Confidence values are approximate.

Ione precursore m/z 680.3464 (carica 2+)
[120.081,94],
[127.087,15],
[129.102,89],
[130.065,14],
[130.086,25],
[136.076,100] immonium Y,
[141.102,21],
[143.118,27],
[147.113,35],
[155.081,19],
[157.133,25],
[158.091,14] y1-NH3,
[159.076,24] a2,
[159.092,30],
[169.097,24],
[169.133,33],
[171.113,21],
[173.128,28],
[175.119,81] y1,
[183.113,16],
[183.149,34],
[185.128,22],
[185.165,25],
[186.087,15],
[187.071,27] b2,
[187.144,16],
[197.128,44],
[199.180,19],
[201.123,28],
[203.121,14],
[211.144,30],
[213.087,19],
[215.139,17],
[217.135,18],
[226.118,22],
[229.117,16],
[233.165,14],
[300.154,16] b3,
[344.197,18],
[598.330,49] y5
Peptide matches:
#1 DALDAYIPTPQR | outside chance
Measured neutral mass: 1358.678 Da

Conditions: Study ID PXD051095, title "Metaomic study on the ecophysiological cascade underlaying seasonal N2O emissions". Sample details: organism: wastewater treatment plant microbial community; extract: total protein, tryptic peptides. The peptides result from digestion with trypsin. Which instrument and fragmentation? Q Exactive Plus and HCD.